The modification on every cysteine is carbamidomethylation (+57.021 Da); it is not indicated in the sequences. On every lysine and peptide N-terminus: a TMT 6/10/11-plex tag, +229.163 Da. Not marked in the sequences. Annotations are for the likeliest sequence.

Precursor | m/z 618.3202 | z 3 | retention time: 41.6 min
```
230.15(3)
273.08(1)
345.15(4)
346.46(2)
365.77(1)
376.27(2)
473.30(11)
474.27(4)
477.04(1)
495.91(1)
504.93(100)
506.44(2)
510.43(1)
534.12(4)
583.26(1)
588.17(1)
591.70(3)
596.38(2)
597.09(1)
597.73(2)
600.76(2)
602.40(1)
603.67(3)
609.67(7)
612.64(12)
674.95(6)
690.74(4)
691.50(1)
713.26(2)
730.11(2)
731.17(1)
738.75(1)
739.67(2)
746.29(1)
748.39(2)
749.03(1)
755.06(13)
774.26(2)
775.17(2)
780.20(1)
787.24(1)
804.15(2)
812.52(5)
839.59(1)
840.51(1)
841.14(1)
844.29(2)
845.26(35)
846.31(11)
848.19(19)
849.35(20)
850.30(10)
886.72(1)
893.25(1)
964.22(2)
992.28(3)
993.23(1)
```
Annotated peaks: 504.93 (y6++) | 845.26 (b5) | 755.06 (y10++) | 846.31 (b5 13C) | 473.30 (y2) | 674.95 (y9++) | 345.15 (b1) | 690.74 (b9++) | 474.27 (y2 13C) | 992.28 (b6) | 603.67 (b8-H2O++) | 376.27 (y1) | 993.23 (b6 13C)
Leading candidate: DCPQDFMTRPK
Match confidence: 0.99
Mods: only the fixed ones
Chemical formula: C74[13C]8H131N19[15N]2O23S2
Share of listed intensity explained: 60%
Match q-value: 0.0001
Protein's organism: Mus musculus
Precursor neutral mass: 1851.939 Da

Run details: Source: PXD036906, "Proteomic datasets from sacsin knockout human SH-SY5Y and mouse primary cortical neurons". Sample from Mus musculus. The digestion used trypsin. The experiment used CID for fragmentation. Fragments were measured at unit resolution, so match them within 0.5 m/z.